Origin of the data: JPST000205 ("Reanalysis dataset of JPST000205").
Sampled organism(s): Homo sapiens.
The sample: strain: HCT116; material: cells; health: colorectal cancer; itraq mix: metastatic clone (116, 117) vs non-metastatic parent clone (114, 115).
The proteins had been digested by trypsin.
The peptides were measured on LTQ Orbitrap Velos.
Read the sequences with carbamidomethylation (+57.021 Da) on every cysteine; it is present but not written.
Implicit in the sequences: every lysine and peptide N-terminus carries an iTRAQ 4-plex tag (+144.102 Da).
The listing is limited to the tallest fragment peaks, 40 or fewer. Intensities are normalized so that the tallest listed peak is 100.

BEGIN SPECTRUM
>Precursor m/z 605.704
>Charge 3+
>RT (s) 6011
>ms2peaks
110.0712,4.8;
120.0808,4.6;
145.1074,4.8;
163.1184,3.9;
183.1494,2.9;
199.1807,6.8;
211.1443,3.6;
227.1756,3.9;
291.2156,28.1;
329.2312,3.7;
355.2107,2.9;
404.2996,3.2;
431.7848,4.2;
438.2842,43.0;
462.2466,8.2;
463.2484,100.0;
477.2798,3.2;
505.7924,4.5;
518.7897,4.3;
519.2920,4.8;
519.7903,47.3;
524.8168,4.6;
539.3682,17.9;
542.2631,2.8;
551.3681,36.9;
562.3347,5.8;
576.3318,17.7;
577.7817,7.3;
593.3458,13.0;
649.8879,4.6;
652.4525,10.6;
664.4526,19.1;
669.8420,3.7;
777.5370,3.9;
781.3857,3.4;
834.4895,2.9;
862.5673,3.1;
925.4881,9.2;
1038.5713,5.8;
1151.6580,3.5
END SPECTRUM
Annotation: 120.08 imm. F | 199.18 internal LL-CO | 227.18 internal LL | 291.22 y1+ | 355.21 b3++ | 438.28 y2+ | 463.25 b5++ | 519.79 b6++ | 551.37 y3+ | 576.33 b7++ | 664.45 y4+ | 777.54 y5+ | 925.49 b5+ | 1038.57 b6+ | 1151.66 b7+
Call: YKETDLLILFK [0.99]
Monoisotopic mass: 1814.0919 Da | Share of listed intensity explained: 71% | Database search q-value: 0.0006 | Order taken from the database: Y1-E3, T4-D5